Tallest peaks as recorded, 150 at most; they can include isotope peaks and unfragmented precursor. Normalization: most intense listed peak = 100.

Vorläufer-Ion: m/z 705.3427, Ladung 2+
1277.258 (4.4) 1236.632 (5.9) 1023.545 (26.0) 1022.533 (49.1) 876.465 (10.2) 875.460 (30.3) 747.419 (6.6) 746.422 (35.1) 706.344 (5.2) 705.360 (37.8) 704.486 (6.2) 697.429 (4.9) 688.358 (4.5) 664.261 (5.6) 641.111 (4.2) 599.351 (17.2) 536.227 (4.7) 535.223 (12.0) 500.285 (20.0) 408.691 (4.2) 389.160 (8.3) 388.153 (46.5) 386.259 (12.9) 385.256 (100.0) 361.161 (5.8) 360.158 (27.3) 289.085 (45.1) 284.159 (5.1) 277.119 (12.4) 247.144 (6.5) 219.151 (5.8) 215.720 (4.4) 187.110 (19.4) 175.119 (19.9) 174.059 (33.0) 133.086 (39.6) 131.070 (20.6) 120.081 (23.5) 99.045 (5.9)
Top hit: [+42.0106]-MDVFEFVDPLR (prob. 99%)
Modifications: acetylation on the N-terminus; Formula: C65H96N14O19S; Calculated mass: 1408.6697 Da; Intensity explained: 74%; Bonds covered: 9 of 10; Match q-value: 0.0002; Neutral mass: 1408.671 Da; Order not fixed by the main ion series: P9-L10
Marked peaks:
120.081 imm. F
174.059 b1
175.119 y1
219.151 internal-VF-CO
247.144 internal-VF
277.119 internal-FE
289.085 b2
360.158 a3
361.161 a3 isotope
385.256 y3
386.259 y3 isotope
388.153 b3
389.160 b3 isotope
500.285 y4
535.223 b4
536.227 b4 isotope
599.351 y5
664.261 b5
746.422 y6
747.419 y6 isotope
875.460 y7
876.465 y7 isotope
1022.533 y8
1236.632 y10

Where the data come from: Organism(s): Plasmodium falciparum 3D7. Recorded for this sample: strain: 3D7. Proteolysis was carried out with trypsin. Peptides were fragmented with HCD and the spectra were recorded on Q Exactive HF-X.